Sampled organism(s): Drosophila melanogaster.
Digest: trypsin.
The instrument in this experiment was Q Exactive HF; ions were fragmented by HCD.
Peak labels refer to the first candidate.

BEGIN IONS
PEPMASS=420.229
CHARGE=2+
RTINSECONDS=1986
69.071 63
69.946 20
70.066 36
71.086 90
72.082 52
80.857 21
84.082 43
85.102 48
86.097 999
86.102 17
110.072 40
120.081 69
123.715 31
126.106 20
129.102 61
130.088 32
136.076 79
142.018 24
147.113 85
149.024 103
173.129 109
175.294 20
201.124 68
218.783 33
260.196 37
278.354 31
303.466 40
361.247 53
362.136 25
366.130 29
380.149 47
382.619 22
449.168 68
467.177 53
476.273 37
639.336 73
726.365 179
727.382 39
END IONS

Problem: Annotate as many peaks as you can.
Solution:
  147.113 y_1 +K
  260.196 y_2 +I
  361.247 y_3 +T
  476.273 y_4 +D
  639.336 y_5 +Y
  726.365 y_6 +S
  201.124 b_2 +IS
  129.102 y_1-H2O
  130.088 y_1-NH3
  173.129 a_2
  362.136 internal-YDT-H2O
  366.130 internal-SYD
  380.149 internal-YDT
  467.177 internal-SYDT
  84.082 immonium K-NH3
  86.097 immonium L/I
  136.076 immonium Y

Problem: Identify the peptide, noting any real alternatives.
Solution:
1. ISYDTIK | 0.99

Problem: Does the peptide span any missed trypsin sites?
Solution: There are none.